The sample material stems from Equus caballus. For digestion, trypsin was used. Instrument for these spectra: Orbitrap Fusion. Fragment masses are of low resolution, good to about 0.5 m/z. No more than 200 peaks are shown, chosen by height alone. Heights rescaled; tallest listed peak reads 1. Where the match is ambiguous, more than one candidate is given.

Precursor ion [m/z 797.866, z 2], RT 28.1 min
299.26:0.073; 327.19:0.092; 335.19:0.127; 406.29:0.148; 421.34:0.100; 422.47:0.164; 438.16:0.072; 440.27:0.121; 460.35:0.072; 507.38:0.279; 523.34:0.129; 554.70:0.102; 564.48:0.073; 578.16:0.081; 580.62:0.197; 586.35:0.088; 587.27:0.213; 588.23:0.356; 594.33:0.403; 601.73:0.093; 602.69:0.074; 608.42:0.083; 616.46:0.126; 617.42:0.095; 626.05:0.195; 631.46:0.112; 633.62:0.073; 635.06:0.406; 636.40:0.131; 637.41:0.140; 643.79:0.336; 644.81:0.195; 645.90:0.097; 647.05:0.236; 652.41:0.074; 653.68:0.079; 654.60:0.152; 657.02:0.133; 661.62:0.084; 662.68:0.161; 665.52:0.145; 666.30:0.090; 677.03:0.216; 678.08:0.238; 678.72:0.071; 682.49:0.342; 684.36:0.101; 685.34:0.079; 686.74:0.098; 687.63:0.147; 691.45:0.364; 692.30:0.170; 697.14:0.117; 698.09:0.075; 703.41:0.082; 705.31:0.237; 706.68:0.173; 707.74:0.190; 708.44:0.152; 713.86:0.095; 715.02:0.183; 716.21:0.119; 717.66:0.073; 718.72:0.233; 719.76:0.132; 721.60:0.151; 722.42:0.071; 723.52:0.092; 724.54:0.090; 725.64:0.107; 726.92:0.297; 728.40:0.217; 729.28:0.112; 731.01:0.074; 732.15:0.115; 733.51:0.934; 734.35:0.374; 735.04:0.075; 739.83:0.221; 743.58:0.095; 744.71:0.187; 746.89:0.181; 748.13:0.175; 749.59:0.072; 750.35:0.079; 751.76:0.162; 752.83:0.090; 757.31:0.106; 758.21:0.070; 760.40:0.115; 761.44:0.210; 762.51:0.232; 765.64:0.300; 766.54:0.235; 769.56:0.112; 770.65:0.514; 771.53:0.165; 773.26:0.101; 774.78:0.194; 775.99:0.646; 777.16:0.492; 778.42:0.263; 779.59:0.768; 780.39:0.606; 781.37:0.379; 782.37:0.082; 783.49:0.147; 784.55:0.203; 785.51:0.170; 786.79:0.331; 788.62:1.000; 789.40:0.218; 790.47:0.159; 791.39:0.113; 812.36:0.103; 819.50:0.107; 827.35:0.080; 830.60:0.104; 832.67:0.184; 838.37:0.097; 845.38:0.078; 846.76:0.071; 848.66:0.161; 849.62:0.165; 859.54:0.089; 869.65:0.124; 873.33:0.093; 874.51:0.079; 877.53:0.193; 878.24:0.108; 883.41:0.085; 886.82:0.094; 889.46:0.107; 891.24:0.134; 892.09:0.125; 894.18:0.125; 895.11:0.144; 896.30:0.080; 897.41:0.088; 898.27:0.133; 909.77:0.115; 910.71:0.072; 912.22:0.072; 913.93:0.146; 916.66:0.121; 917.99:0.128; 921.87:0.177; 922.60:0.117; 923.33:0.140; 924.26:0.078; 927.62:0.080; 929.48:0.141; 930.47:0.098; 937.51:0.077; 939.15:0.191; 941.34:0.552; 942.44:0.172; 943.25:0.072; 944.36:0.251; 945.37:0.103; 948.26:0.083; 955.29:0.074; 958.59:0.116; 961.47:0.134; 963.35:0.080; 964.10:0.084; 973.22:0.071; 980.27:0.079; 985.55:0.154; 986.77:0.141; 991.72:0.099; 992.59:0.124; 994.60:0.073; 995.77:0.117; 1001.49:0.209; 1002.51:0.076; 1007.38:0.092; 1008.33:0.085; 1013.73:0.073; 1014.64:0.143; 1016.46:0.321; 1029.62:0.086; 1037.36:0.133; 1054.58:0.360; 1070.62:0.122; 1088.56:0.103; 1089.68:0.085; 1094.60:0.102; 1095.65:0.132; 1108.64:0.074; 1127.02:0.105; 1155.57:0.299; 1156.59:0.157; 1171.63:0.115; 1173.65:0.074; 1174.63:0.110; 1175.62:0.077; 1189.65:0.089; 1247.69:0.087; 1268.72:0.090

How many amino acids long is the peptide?
Number of residues: 13.

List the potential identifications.
YYLTLEM[Oxidation]ASTAC[Carbamidomethyl]R
P(correct): 99%

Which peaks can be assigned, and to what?
788.62: precursor-H2O^2; 941.34: y8; 635.06: y11^2; 594.33: y5; 1054.58: y9; 1155.57: y10; 507.38: y4; 1001.49: b8; 942.44: y8 13C; 1156.59: y10 13C; 406.29: y3; 783.49: b6; 636.40: b5-H2O; 523.34: b4-H2O; 335.19: y2; 440.27: b3; 1171.63: b10-H2O; 1088.56: b9; 812.36: y7; 327.19: b2; 1268.72: y11; 1189.65: b10; 1089.68: b9 13C; 1002.51: b8 13C; 299.26: a2

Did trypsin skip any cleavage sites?
Zero missed sites.